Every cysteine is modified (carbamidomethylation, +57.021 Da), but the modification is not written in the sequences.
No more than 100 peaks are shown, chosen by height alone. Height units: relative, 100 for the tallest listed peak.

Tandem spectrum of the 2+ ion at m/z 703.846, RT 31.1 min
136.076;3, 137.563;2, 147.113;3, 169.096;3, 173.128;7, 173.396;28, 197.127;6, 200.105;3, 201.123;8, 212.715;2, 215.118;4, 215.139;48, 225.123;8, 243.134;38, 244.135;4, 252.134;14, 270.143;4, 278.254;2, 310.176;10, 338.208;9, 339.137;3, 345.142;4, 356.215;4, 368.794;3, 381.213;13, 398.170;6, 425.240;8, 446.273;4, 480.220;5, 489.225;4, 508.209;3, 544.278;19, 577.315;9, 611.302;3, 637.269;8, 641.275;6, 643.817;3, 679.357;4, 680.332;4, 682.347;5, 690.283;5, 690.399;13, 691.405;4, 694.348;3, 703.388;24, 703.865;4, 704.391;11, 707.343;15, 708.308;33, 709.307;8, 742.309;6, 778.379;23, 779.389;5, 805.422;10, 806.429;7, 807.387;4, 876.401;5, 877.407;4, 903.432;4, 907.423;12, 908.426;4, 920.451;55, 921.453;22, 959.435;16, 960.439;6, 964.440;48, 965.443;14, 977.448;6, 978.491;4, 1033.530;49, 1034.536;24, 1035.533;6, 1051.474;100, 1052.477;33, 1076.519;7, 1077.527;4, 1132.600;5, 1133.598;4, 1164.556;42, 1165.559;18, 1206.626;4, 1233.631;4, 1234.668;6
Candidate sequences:
#1 ELLSGEAYYAYK (0.99)
Formula: C66H95N13O21
Monoisotopic mass: 1405.6765 Da
Explained intensity: 51%
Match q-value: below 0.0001
Cleavage: one end was not made by the enzyme
Ions assigned:
136.076 → imm(Y)
147.113 → y1
173.128 → int(LS-CO)
201.123 → int(LS)
215.139 → a2
225.123 → b2-H2O
243.134 → b2
244.135 → b2 iso1
310.176 → y2
338.208 → b3-H2O
345.142 → int(SGEA)
356.215 → b3
381.213 → y3
398.170 → int(AYY)
425.240 → b4-H2O
544.278 → y4
611.302 → b6-H2O
682.347 → b7-H2O
707.343 → y5
778.379 → y6
779.389 → y6 iso1
907.423 → y7
908.426 → y7 iso1
964.440 → y8
965.443 → y8 iso1
1051.474 → y9
1052.477 → y9 iso1
1164.556 → y10
1165.559 → y10 iso1

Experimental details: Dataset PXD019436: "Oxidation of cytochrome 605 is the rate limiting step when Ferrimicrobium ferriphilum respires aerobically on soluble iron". Sample organism: Ferrimicrobium acidiphilum DSM 19497. Experimental condition: run type: fraction series; strain: DSM 19497; material: cells; fraction: basic reverse phase fraction 08. Digestion was done with trypsin. Note that the data were acquired on Orbitrap Fusion with HCD fragmentation.